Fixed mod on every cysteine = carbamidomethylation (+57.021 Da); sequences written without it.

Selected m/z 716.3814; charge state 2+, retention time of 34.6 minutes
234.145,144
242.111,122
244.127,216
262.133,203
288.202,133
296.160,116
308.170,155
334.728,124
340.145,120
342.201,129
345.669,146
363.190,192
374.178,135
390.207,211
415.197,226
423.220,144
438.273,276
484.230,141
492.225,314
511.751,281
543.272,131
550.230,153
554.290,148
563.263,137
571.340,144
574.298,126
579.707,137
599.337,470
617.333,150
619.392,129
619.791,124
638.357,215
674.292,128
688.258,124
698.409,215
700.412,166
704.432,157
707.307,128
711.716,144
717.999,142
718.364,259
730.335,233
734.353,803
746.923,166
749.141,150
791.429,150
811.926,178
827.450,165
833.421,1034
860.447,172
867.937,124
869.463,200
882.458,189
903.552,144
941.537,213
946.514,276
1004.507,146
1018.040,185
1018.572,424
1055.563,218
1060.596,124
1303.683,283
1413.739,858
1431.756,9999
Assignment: KDEILVELETDK 0.99
Molecular formula: C62H106N14O24 | Precursor error: -1.5 ppm | Backbone bonds with an ion: 8 of 11 | From protein: Dihydrolipoyllysine-residue succinyltransferase component of 2-oxoglutarate dehydrogenase complex (sucB, A0A0H3C529) | Protein positions: 31-42 | Species: Caulobacter vibrioides | Precursor neutral mass: 1430.748 Da | Residues whose order the peaks leave open: E3-I4, T10-K12
Assigned peaks: 363.190 y3+, 492.225 y4+, 734.353 y6+, 833.421 y7+, 946.514 y8+, 1303.683 y11+, 244.127 b2+, 599.337 b5+, 698.409 b6+, 827.450 b7+, 571.340 a5+, 1431.756 prec+

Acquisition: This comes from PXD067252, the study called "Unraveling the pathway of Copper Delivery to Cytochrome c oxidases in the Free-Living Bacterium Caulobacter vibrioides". Sample species: Caulobacter vibrioides NA1000. Sample details: strain: NA1000; material: whole cells. Protein digestion was performed with trypsin. Spectra from timsTOF Pro.